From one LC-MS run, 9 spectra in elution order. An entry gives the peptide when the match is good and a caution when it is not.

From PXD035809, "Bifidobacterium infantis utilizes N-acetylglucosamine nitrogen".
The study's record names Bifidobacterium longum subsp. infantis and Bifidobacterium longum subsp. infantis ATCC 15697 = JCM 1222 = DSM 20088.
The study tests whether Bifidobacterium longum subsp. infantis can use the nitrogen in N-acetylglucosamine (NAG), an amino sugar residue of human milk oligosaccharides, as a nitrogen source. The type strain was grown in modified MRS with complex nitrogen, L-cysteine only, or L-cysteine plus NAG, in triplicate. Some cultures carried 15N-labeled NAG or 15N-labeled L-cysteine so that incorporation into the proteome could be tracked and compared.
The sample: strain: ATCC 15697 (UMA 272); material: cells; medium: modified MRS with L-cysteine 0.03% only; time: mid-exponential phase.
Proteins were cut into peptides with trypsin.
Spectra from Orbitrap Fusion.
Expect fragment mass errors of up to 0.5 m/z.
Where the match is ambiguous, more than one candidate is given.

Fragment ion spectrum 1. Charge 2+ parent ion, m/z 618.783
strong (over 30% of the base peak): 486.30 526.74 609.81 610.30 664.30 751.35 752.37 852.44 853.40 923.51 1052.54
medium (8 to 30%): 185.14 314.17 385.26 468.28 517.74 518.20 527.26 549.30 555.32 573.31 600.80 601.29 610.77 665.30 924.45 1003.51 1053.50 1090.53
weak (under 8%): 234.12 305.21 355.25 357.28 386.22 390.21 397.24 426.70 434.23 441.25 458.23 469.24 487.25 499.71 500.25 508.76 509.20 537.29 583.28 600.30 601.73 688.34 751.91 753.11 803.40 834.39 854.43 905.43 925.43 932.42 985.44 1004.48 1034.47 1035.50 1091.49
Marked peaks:
234.12,y(2)
305.21,y(3)
434.23,y(4)
549.30,y(5)
664.30,y(6)
751.35,y(7)
852.44,y(8)
426.70,y(8)²⁺
923.51,y(9)
1052.54,y(10)
526.74,y(10)²⁺
583.28,y(11)²⁺
185.14,b(2)
314.17,b(3)
385.26,b(4)
486.30,b(5)
573.31,b(6)
688.34,b(7)
803.40,b(8)
932.42,b(9)
1003.51,b(10)
1090.53,b(11)
834.39,y(8)-H2O
905.43,y(9)-H2O
1034.47,y(10)-H2O
517.74,y(10)-H2O²⁺
468.28,b(5)-H2O
555.32,b(6)-H2O
985.44,b(10)-H2O
357.28,a(4)
458.23,a(5)
609.81,prec-H2O²⁺
386.22,b(4) iso1
487.25,b(5) iso1
665.30,y(6) iso1
853.40,y(8) iso1
924.45,y(9) iso1
1004.48,b(10) iso1
1053.50,y(10) iso1
1091.49,b(11) iso1
Candidates: {"ALEATSDDEASK": 0.99}
Elemental formula: C49H81N13O24 | Share of listed intensity explained: 79%

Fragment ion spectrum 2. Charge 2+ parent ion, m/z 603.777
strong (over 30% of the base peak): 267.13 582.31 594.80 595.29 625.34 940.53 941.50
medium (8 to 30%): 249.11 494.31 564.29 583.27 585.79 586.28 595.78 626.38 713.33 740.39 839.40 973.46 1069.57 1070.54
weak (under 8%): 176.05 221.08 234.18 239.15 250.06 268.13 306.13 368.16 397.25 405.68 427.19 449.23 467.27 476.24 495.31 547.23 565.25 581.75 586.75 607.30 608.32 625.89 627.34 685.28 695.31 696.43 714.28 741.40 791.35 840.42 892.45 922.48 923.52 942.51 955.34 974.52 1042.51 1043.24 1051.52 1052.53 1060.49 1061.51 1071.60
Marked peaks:
234.18,y(2)
397.25,y(3)
494.31,y(4)
625.34,y(5)
740.39,y(6)
839.40,y(7)
940.53,y(8)
1069.57,y(9)
267.13,b(2)
368.16,b(3)
467.27,b(4)
582.31,b(5)
713.33,b(6)
973.46,b(8)
1060.49,b(9)
476.24,y(4)-H2O
607.30,y(5)-H2O
922.48,y(8)-H2O
1051.52,y(9)-H2O
249.11,b(2)-H2O
449.23,b(4)-H2O
564.29,b(5)-H2O
695.31,b(6)-H2O
955.34,b(8)-H2O
1042.51,b(9)-H2O
239.15,a(2)
594.80,prec-H2O²⁺
495.31,y(4) iso1
565.25,b(5)-H2O iso1
583.27,b(5) iso1
696.43,b(6)-H2O iso1
714.28,b(6) iso1
741.40,y(6) iso1
840.42,y(7) iso1
941.50,y(8) iso1
974.52,b(8) iso1
1061.51,b(9) iso1
1070.54,y(9) iso1
Candidates: {"HETVDMPYSK": 0.99}
Elemental formula: C52H79N13O18S | Share of listed intensity explained: 80%

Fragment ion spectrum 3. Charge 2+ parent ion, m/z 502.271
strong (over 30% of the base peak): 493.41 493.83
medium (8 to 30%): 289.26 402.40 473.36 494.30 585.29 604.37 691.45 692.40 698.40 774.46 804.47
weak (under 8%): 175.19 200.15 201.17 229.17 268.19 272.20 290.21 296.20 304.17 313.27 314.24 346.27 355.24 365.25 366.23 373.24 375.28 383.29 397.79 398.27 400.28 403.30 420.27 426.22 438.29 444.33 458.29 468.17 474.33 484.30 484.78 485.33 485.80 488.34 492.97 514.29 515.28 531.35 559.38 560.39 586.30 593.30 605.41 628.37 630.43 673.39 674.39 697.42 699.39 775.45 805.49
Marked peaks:
289.26,y(2)
402.40,y(3)
473.36,y(4)
604.37,y(5)
691.45,y(6)
804.47,y(7)
200.15,b(2)
313.27,b(3)
296.20,b(3)-NH3
383.29,b(4)-NH3
514.29,b(5)-NH3
585.29,b(6)-NH3
698.40,b(7)-NH3
493.41,prec-H2O²⁺
403.30,y(3) iso1
474.33,y(4) iso1
586.30,b(6)-NH3 iso1
605.41,y(5) iso1
692.40,y(6) iso1
699.39,b(7)-NH3 iso1
805.49,y(7) iso1
Candidates: {"QAISMAINR": 0.50, "QAISMALNR": 0.50}

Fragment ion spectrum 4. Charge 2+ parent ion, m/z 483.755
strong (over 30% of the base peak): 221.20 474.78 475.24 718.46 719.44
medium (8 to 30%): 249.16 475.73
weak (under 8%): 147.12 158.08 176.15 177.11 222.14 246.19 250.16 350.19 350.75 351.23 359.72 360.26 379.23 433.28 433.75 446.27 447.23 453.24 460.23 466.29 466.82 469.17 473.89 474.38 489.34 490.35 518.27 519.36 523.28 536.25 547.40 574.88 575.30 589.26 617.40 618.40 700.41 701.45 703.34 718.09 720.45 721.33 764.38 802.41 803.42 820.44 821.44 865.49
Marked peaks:
246.19,y(2)
489.34,y(4)
617.40,y(5)
718.46,y(6)
359.72,y(6)²⁺
249.16,b(2)
350.19,b(3)
820.44,b(7)
700.41,y(6)-H2O
350.75,y(6)-H2O²⁺
460.23,b(4)-H2O
802.41,b(7)-H2O
221.20,a(2)
474.78,prec-H2O²⁺
618.40,y(5) iso1
719.44,y(6) iso1
821.44,b(7) iso1
Candidates: {"TFTQGWVK": 0.99}
Elemental formula: C46H67N11O12 | Share of listed intensity explained: 66%

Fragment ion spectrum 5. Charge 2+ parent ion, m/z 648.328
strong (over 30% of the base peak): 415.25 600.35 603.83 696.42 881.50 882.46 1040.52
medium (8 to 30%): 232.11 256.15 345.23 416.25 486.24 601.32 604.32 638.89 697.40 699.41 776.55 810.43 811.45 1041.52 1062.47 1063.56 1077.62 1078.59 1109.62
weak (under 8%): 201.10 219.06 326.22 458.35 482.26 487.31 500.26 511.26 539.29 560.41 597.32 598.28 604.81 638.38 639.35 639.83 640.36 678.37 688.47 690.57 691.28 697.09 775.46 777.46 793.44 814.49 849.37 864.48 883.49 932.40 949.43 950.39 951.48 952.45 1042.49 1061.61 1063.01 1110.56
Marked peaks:
219.06,y(2)
415.25,y(4)
486.24,y(5)
600.35,y(6)
699.41,y(7)
814.49,y(8)
1040.52,y(10)
256.15,b(3)
482.26,b(5)
597.32,b(6)
696.42,b(7)
810.43,b(8)
881.50,b(9)
1077.62,b(11)
201.10,y(2)-H2O
678.37,b(7)-H2O
793.44,b(8)-NH3
864.48,b(9)-NH3
639.35,prec-H2O²⁺
416.25,y(4) iso1
487.31,y(5) iso1
598.28,b(6) iso1
601.32,y(6) iso1
811.45,b(8) iso1
882.46,b(9) iso1
1041.52,y(10) iso1
1078.59,b(11) iso1
Candidates: {"AALPEDVNAPVEA": 0.99}
Elemental formula: C56H90N14O21 | Share of listed intensity explained: 71%

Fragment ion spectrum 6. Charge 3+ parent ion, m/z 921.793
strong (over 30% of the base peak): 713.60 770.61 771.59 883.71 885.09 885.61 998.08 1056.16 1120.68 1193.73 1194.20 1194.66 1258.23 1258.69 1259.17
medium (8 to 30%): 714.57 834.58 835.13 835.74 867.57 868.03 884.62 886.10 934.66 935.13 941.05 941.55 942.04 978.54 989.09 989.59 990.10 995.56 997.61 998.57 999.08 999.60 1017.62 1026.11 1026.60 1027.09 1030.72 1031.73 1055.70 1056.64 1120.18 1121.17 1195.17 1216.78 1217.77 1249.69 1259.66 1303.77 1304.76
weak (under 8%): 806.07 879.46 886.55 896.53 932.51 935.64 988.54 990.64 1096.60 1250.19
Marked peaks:
713.60,y(7)
770.61,y(8)
883.71,y(9)
1030.72,y(10)
1216.78,y(12)
1303.77,y(13)
806.07,y(16)²⁺
834.58,y(17)²⁺
885.09,y(18)²⁺
934.66,y(19)²⁺
998.57,y(20)²⁺
1055.70,y(21)²⁺
1120.18,y(22)²⁺
1193.73,y(23)²⁺
1258.23,y(24)²⁺
896.53,b(7)
995.56,b(8)
1096.60,b(9)
867.57,b(16)²⁺
941.05,b(17)²⁺
997.61,b(18)²⁺
1026.11,b(19)²⁺
879.46,b(7)-NH3
978.54,b(8)-NH3
988.54,b(18)-H2O²⁺
714.57,y(7) iso1
771.59,y(8) iso1
884.62,y(9) iso1
1031.73,y(10) iso1
1217.77,y(12) iso1
1304.76,y(13) iso1
Candidates: {"TFEFENQVTGGHISGEFIGPIEAGVK": 0.99}
Elemental formula: C125H187N31O40 | Share of listed intensity explained: 53%

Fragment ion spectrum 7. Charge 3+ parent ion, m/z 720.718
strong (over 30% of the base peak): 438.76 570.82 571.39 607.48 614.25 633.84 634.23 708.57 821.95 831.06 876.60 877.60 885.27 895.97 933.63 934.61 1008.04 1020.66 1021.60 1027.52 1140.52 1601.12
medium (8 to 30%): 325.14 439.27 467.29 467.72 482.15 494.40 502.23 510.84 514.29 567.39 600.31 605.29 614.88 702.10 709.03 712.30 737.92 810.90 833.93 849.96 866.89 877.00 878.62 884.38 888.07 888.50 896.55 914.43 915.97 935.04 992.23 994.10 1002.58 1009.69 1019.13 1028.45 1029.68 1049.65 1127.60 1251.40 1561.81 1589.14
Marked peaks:
494.40,y(4)
607.48,y(5)
876.60,y(8)
438.76,y(8)²⁺
933.63,y(9)
467.29,y(9)²⁺
1020.66,y(10)
510.84,y(10)²⁺
567.39,y(11)²⁺
831.06,y(16)²⁺
895.97,y(17)²⁺
914.43,b(9)
1027.52,b(10)
514.29,b(10)²⁺
1140.52,b(11)
570.82,b(11)²⁺
614.25,b(12)²⁺
833.93,b(17)²⁺
884.38,b(18)²⁺
896.55,b(9)-H2O
633.84,b(13)-H2O²⁺
934.61,y(9) iso1
1021.60,y(10) iso1
1028.45,b(10) iso1
Candidates: {"EAGIEGLDEILSGPTAITFVK": 0.90}
Elemental formula: C97H158N22O33 | Share of listed intensity explained: 54%

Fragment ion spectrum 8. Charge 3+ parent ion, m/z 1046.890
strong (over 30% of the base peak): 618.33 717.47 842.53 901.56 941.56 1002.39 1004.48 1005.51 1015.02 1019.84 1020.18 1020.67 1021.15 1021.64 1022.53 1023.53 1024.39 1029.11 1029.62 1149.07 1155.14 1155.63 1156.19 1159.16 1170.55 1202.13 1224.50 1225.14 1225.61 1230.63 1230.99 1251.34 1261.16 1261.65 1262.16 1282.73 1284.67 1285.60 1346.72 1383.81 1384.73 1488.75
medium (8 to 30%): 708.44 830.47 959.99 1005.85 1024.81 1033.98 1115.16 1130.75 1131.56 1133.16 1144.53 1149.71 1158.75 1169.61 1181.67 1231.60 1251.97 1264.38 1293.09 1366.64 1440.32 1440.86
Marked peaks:
618.33,y(5)
717.47,y(6)
830.47,y(7)
901.56,y(8)
1029.62,y(9)
1130.75,y(10)
1346.72,y(12)
1149.07,y(22)²⁺
842.53,b(9)
941.56,b(10)
1169.61,b(12)
1282.73,b(13)
1383.81,b(14)
1155.14,b(24)²⁺
1261.16,b(26)²⁺
1384.73,b(14) iso1
Candidates: {"AGADVTTLIVNNLTPAAVAESTQALVDEINK": 0.90}
Elemental formula: C135H228N36O49 | Share of listed intensity explained: 30%

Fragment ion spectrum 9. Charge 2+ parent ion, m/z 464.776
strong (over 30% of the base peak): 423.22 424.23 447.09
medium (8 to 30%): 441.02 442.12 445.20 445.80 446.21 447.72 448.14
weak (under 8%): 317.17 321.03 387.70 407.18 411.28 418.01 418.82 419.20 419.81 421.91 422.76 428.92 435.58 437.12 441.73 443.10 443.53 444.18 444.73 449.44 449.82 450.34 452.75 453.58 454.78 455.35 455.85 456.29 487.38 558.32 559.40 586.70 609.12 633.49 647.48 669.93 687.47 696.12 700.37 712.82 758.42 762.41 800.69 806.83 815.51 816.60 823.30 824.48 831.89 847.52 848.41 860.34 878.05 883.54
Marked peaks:
317.17,y(3)
487.38,y(5)
558.32,y(6)
687.47,y(7)
758.42,y(8)
815.51,y(9)
442.12,b(5)
424.23,b(5)-H2O
443.10,b(5) iso1
816.60,y(9) iso1
Candidates: {"LGAEAVAGLK": 0.90}
Elemental formula: C41H73N11O13 | Share of listed intensity explained: 17%